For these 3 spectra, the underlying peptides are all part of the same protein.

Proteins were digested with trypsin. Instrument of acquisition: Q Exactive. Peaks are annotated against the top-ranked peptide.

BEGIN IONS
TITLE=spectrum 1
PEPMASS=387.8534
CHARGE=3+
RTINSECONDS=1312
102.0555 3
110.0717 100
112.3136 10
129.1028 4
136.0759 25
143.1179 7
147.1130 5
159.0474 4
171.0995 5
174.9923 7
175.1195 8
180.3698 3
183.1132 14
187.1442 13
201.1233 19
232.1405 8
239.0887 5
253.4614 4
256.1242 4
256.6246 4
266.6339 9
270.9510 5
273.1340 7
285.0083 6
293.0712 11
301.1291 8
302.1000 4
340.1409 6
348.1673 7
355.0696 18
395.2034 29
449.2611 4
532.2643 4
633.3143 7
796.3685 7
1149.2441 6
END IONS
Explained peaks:
a(1): 102.0555
Imm-H: 110.0717
Imm-Y: 136.0759
y(1): 175.1195
a(2): 201.1233
y(2): 232.1405
y(4)²⁺: 266.6339
int HY-CO: 273.1340
int HY: 301.1291
b(3)-H2O: 348.1673
y(3): 395.2034
y(4): 532.2643
y(5): 633.3143
y(6): 796.3685
Assignment: EVHYTHYGR
Conf.: very high
Other contenders: nothing close

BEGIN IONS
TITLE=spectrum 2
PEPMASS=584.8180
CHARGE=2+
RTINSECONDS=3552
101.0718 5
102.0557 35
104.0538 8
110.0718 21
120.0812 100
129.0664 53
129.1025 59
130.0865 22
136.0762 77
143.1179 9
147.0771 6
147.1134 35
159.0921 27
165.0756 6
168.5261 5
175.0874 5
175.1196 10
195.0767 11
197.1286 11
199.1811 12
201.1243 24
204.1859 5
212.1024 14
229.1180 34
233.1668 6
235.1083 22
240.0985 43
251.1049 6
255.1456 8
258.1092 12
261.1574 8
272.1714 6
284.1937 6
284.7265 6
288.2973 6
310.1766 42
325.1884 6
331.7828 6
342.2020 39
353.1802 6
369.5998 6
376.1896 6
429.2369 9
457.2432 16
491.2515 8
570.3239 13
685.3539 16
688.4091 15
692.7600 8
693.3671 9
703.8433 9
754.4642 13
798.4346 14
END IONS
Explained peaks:
Imm-Q: 101.0718
a(1): 102.0557
Imm-F: 120.0812
y(1)-H2O: 129.1025
y(1)-NH3: 130.0865
Imm-Y: 136.0762
y(1): 147.1134
int ID-CO: 201.1243
int ID: 229.1180
b(2)-H2O: 240.0985
b(2): 258.1092
int LF: 261.1574
y(2): 310.1766
int IID: 342.2020
b(3)-H2O: 353.1802
y(3): 457.2432
y(4): 570.3239
y(5): 685.3539
y(6): 798.4346
Assignment: EQIIDLFYK
Conf.: very high
Other contenders: nothing close

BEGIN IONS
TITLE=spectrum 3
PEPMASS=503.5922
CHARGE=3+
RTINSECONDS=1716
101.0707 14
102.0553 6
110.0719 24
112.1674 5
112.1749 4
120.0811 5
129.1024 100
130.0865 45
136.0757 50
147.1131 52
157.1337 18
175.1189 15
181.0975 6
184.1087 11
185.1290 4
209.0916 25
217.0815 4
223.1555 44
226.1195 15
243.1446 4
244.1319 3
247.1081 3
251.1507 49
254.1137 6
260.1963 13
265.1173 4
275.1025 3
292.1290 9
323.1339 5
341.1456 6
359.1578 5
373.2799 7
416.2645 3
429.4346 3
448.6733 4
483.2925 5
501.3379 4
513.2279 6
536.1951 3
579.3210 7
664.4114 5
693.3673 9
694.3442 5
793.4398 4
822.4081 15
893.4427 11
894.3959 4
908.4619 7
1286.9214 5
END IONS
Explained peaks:
Imm-Q: 101.0707
Imm-E: 102.0553
y(1)-H2O: 129.1024
y(1)-NH3: 130.0865
Imm-Y: 136.0757
y(1): 147.1131
b(2)-NH3: 226.1195
b(2): 243.1446
y(2): 260.1963
b(3)-NH3: 341.1456
int KDD: 359.1578
y(3): 373.2799
y(4): 501.3379
int DEYQ: 536.1951
y(5): 664.4114
y(6): 793.4398
y(7): 908.4619
Assignment: NKDDKDEYQLLK
Conf.: very high
Other contenders: nothing close
Likely also present: LAENYIQR/2 at m/z 503.77, with y(1) 175.1189, b(2) 185.1290, y(4) 579.3210, y(5) 693.3673, y(6) 822.4081, y(7) 893.4427

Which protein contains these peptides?
DNA-directed RNA polymerase subunit beta (rpoB, S6A7Z5, Treponema pedis).

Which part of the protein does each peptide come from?
EQIIDLFYK (230-238), EVHYTHYGR (527-535), NKDDKDEYQLLK (719-730).

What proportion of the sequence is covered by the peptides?
3% of the protein: 30 of 1187 residues.